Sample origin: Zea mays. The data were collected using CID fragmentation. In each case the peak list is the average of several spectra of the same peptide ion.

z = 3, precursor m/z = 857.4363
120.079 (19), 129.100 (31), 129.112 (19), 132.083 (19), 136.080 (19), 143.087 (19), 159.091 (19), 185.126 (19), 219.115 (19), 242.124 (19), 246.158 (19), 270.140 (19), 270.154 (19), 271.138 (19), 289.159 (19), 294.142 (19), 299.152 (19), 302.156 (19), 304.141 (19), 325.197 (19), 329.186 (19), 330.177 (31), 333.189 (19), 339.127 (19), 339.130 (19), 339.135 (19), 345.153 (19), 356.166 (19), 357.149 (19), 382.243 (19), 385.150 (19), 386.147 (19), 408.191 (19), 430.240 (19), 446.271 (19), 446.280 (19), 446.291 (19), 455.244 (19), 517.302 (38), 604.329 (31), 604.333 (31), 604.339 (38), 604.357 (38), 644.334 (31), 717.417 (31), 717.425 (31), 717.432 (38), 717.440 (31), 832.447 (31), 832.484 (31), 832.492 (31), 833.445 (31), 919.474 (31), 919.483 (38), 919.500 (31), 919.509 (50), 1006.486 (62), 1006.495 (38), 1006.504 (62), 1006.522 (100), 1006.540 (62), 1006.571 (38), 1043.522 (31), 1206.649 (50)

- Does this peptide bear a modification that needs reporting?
  No reportable modification.

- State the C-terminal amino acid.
  Residue: arginine (R).

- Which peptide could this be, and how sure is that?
  1. LKEDSAAQSLSFSSLSSDLSALSAR (confidence 99%)

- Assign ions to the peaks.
  y10 at 1006.522; y12 at 1206.649; y5 at 517.302; y6 at 604.339; y9 at 919.483; b6 at 644.334; y7 at 717.425; y8 at 832.447; y8 M+1 at 833.445; y18-H2O++ at 919.474; b10 at 1043.522; immonium F at 120.079; immonium R at 129.112; y2 at 246.158; internal AAQ at 271.138; internal QSL at 329.186; y3 at 333.189; y4 at 446.271

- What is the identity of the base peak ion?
  That's y10 at m/z 1006.522, in other words the last 10 residues (SSDLSALSAR), charge 1+.